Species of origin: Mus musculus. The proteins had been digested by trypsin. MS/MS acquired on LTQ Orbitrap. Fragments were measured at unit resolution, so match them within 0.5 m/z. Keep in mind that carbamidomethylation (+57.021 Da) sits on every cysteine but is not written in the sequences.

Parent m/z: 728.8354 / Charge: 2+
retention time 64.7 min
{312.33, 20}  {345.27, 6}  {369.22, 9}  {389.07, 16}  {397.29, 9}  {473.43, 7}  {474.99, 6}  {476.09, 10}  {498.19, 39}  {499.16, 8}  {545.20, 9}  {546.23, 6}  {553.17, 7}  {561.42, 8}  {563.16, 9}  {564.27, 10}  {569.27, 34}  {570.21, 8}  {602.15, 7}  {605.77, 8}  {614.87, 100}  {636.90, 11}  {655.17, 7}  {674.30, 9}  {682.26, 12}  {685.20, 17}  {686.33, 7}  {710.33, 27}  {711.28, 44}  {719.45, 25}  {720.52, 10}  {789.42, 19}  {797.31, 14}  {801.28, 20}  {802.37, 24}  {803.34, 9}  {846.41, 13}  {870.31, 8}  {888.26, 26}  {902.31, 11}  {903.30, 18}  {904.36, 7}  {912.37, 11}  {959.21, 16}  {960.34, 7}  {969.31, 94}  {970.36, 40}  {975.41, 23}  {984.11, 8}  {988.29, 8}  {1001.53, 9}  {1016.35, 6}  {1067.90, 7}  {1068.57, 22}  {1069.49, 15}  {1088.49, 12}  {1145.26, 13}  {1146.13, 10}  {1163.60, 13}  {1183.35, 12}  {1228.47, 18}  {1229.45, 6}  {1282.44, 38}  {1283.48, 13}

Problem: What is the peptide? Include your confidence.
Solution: {"VECVGDDIAWMR(+6)": 0.99}

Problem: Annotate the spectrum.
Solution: 498.19 (y3+); 569.27 (y4+); 682.26 (y5+); 797.31 (y6+); 912.37 (y7+); 969.31 (y8+); 1068.57 (y9+); 1228.47 (y10+); 614.87 (y10++); 389.07 (b3+); 545.20 (b5+); 888.26 (b8+); 959.21 (b9+); 605.77 (y10-H2O++); 870.31 (b8-H2O+); 499.16 (y3+ iso1); 570.21 (y4+ iso1); 960.34 (b9+ iso1); 970.36 (y8+ iso1); 1069.49 (y9+ iso1); 1229.45 (y10+ iso1)

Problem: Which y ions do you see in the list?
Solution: y3, y4, y5, y6, y7, y8, y9 and y10.

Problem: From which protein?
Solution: Phosphoenolpyruvate carboxykinase [GTP], mitochondrial (Pck2, Q8BH04), residues 323 to 334.

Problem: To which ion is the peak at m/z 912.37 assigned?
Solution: m/z 912.37 corresponds to y7+, i.e. the last 7 residues (DDIAWMR), charge 1+.

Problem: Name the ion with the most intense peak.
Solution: The signal at m/z 614.87 corresponds to y10++, namely the last 10 residues (CVGDDIAWMR), charge 2+.